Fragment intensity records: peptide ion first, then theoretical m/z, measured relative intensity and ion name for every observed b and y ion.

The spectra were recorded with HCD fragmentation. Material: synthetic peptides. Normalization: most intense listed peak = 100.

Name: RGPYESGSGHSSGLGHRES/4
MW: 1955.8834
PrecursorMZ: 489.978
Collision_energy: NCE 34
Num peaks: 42
214.130 41 b2
264.630 15 y4(2+)
293.141 14 y5(2+)
302.148 4 b5(2+)
311.183 13 b3
345.664 2 b6(2+)
349.683 2 y6(2+)
356.172 11 y10(3+)
374.175 1 b7(2+)
375.179 5 y11(3+)
378.193 3 y7(2+)
391.194 13 y3
404.190 7 y12(3+)
421.709 5 y8(2+)
423.197 10 y13(3+)
452.208 14 y14(3+)
465.225 13 y9(2+)
474.246 100 b4
514.731 5 b10(2+)
528.253 14 y4
533.755 17 y10(2+)
558.247 4 b11(2+)
562.266 14 y11(2+)
585.274 39 y5
601.763 3 b12(2+)
603.289 44 b5
605.782 18 y12(2+)
630.274 17 b13(2+)
634.292 41 y13(2+)
677.808 61 y14(2+)
686.816 1 b14(2+)
690.321 5 b6
698.358 3 y6
715.326 4 b15(2+)
742.330 10 y15(2+)
747.342 7 b7
755.379 9 y7
823.861 2 y16(2+)
834.374 2 b8
842.411 14 y8
891.396 6 b9
929.444 21 y9

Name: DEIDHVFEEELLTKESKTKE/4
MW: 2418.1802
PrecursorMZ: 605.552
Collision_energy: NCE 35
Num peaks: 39
148.060 22 y1
245.077 100 b2
276.155 27 y2
296.669 8 y5(2+)
305.627 4 b5(2+)
355.161 4 b6(2+)
355.205 2 y9(3+)
358.161 4 b3
377.203 18 y3
392.899 4 y10(3+)
425.237 16 y7(2+)
475.761 37 y8(2+)
505.298 6 y4
532.303 43 y9(2+)
570.965 4 y14(3+)
588.845 37 y10(2+)
592.330 18 y5
603.988 4 y15(3+)
610.247 22 b5
649.674 33 y16(3+)
653.367 25 y11(2+)
688.016 37 y17(3+)
709.315 18 b6
717.888 25 y12(2+)
721.373 25 y6
725.711 69 y18(3+)
768.725 6 y19(3+)
782.409 27 y13(2+)
849.468 18 y7
855.943 39 y14(2+)
905.478 20 y15(2+)
950.515 24 y8
974.007 2 y16(2+)
985.426 8 b8
1031.521 4 y17(2+)
1063.599 8 y9
1114.469 4 b9
1176.683 2 y10
1243.511 2 b10

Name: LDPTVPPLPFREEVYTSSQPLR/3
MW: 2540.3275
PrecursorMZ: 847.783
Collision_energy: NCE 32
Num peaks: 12
175.119 2 y1
229.118 2 b2
427.219 1 b4
526.287 6 b5
788.426 1 y7
854.936 6 y14(2+)
951.489 2 y8
960.005 10 y16(2+)
1008.531 100 y17(2+)
1058.065 5 y18(2+)
1108.589 3 y19(2+)
1157.115 3 y20(2+)

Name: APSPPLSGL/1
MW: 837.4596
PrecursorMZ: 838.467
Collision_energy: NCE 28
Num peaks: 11
169.097 2 b2
256.129 1 b3
353.182 4 b4
450.235 1 b5
486.292 6 y5
563.319 10 b6
583.345 100 y6
650.351 11 b7
670.377 10 y7
707.372 3 b8
767.430 4 y8

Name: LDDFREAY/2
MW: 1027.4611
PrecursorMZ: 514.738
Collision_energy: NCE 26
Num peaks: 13
182.081 49 y1
229.118 36 b2
253.118 7 y2
344.145 10 b3
388.682 3 b6(2+)
424.201 7 b7(2+)
538.262 10 y4
647.315 5 b5
685.330 32 y5
776.357 8 b6
800.357 100 y6
847.394 40 b7
915.384 97 y7

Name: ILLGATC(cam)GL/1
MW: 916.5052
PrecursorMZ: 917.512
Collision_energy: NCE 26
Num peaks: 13
227.175 16 b2
340.259 6 b3
349.154 51 y3
397.281 8 b4
450.202 74 y4
468.318 28 b5
521.239 20 y5
569.366 33 b6
578.260 57 y6
691.344 100 y7
729.396 30 b7
786.418 25 b8
804.428 16 y8

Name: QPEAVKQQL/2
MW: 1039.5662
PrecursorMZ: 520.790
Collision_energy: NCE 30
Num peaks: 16
132.102 28 y1
226.119 1 b2
260.160 22 y2
355.161 2 b3
388.219 15 y3
391.214 10 b7(2+)
455.243 44 b8(2+)
456.761 16 y8(2+)
516.314 100 y4
525.267 3 b5
615.382 34 y5
653.362 9 b6
686.420 25 y6
781.420 17 b7
815.462 29 y7
912.515 2 y8

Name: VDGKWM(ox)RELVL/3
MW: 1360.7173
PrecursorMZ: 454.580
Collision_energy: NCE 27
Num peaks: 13
132.102 27 y1
215.103 11 b2
231.170 7 y2
509.742 8 b8(2+)
545.807 3 y8(2+)
566.284 62 b9(2+)
574.318 36 y9(2+)
615.819 20 b10(2+)
629.398 2 y5
631.832 100 y10(2+)
776.433 3 y6
962.513 9 y7
1131.562 4 b9

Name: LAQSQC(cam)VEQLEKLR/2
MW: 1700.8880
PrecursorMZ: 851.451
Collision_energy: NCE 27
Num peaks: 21
175.119 31 y1
185.128 25 b2
288.203 28 y2
313.187 13 b3
400.219 10 b4
416.298 37 y3
528.278 24 b5
545.341 26 y4
658.425 25 y5
695.361 71 y11(2+)
759.391 96 y12(2+)
786.483 27 y6
787.377 13 b7
794.909 73 y13(2+)
915.526 68 y7
1014.594 41 y8
1157.562 11 b10
1174.625 100 y9
1302.683 37 y10
1389.715 90 y11
1527.784 13 b13

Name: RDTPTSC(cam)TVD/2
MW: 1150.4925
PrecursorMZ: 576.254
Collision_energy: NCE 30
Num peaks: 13
134.045 6 y1
233.113 33 y2
272.135 3 b2
286.145 11 b5(2+)
329.661 6 b6(2+)
334.161 2 y3
373.183 15 b3
460.201 7 b8(2+)
571.283 34 b5
658.315 39 b6
818.346 36 b7
919.394 100 b8
1018.462 6 b9